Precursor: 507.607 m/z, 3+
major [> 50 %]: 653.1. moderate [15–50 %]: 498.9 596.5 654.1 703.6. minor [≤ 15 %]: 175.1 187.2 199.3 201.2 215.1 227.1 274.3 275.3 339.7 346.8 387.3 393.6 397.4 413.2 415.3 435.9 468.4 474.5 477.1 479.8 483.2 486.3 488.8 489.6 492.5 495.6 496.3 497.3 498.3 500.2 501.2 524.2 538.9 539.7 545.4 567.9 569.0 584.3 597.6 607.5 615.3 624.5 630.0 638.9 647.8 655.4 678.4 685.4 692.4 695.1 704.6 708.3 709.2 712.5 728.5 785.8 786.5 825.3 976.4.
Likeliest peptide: LLDTGDITM[+15.9949]ASIVR
Chance of being right: 99%
PTMs: oxidation on M9; Cleavages seen: 10 of 13; Observed mass: 1519.799 Da; Residues whose order the peaks leave open: D3-G5
Assigned peaks: 615.3 b6 | 479.8 b9-H2O²⁺ | 545.4 y5 | 567.9 b11²⁺ | 274.3 y2 | 397.4 y7²⁺ | 474.5 y4 | 387.3 y3 | 488.8 b9²⁺ | 692.4 y6 | 346.8 y6²⁺ | 728.5 b7 | 227.1 b2 | 500.2 b5 | 175.1 y1 | 199.3 a2

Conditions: Organisms in this study: Bathymodiolus thermophilus and Bathymodiolus azoricus. Conditions of this sample: material: gill tissue. Protease for the digest: trypsin. MS2 resolution: low (0.5 m/z tolerance).